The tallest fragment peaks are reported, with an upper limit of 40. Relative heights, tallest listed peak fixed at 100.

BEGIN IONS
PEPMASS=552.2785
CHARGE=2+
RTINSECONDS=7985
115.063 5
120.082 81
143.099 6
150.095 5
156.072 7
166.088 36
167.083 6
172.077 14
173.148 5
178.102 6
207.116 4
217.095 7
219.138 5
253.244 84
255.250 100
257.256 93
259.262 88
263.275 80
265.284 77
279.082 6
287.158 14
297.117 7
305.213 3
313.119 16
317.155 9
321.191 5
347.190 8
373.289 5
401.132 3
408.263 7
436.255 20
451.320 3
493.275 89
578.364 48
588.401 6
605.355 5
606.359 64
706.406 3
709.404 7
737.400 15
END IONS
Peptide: [TMTpro]-MGIMNSF
Reliability: fairly high, 95%
Calculated mass: 1102.5476 Da
Intensity explained: 35%
Bond coverage: 5 of 6
Precursor neutral mass: 1102.542 Da
Assignments: F immonium at 120.082, y1 at 166.088, intact tag at 305.213, a1 at 408.263, b1 at 436.255, b2 at 493.275, a3 at 578.364, b3 at 606.359, a4 at 709.404, b4 at 737.400

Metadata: Sample species: Cricetulus griseus. Sample details: run type: fraction series; strain: CHO-K1 GS; material: cells; extract: tryptic peptides, high pH reversed-phase fraction; fraction: fraction 4. Proteins were proteolysed with trypsin. MS instrument: timsTOF Pro.